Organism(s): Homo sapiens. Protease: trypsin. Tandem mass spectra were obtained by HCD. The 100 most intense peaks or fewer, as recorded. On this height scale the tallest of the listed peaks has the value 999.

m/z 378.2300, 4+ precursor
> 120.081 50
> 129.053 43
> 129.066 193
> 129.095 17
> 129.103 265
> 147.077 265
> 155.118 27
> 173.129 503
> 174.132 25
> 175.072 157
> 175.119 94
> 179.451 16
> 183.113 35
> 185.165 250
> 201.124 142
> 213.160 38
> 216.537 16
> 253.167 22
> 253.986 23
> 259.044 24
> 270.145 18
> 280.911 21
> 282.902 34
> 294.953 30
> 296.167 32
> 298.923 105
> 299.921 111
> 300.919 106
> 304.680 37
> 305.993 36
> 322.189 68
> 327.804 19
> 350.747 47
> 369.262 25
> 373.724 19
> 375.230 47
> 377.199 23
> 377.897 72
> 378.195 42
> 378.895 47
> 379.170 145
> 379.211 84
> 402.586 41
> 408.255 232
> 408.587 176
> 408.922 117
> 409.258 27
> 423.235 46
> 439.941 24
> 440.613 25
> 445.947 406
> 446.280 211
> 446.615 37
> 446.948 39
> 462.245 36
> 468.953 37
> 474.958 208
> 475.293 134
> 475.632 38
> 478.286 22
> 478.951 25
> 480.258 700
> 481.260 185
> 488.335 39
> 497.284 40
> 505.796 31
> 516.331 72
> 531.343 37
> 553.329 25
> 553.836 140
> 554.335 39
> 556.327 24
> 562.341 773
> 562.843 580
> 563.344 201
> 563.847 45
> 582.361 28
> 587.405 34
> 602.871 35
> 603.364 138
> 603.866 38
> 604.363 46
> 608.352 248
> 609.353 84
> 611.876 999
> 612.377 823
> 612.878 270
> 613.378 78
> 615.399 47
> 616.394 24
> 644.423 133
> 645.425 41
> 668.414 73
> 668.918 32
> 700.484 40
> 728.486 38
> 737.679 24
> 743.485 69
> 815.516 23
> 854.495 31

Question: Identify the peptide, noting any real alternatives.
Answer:
  SSLVLRFVKGTFR [0.99]

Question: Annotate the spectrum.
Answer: 611.876 [y10 2+] | 612.377 [y10 2+ M+1] | 562.341 [y9 2+] | 480.258 [y4] | 562.843 [y9 2+ M+1] | 173.129 [internal SL-CO] | 445.947 [y11 3+] | 612.878 [y10 2+ M+2] | 147.077 [a2] | 185.165 [internal LV-CO] | 608.352 [y5] | 408.255 [y10 3+] | 446.280 [y11 3+ M+1] | 474.958 [y12 3+] | 563.344 [y9 2+ M+2] | 481.260 [y4 M+1] | 408.587 [y10 3+ M+1] | 175.072 [b2] | 201.124 [internal SL] | 603.364 [y10-NH3 2+] | 475.293 [y12 3+ M+1] | 408.922 [y10 3+ M+2] | 175.119 [y1] | 609.353 [y5 M+1] | 613.378 [y10 2+ M+3] | 668.414 [y11 2+] | 516.331 [internal VLRF] | 322.189 [y2] | 120.081 [immonium F] | 375.230 [y9 3+] | 604.363 [y10-NH3 2+ M+2] | 423.235 [y3] | 563.847 [y9 2+ M+3] | 497.284 [y8-NH3 2+] | 446.948 [y11 3+ M+3] | 603.866 [y10-NH3 2+ M+1] | 213.160 [internal LV] | 475.632 [y12 3+ M+2] | 531.343 [internal RFVK] | 304.680 [y5 2+] | 446.615 [y11 3+ M+2] | 462.245 [y4-H2O] | 183.113 [internal SL-H2O] | 602.871 [y10-H2O 2+] | 668.918 [y11 2+ M+1] | 296.167 [y5-NH3 2+] | 854.495 [y7] | 505.796 [y8 2+] | 409.258 [y10 3+ M+3] | 174.132 [internal SL-CO M+1] | 369.262 [internal VLR] | 373.724 [parent-H2O 4+] | 270.145 [b3-H2O]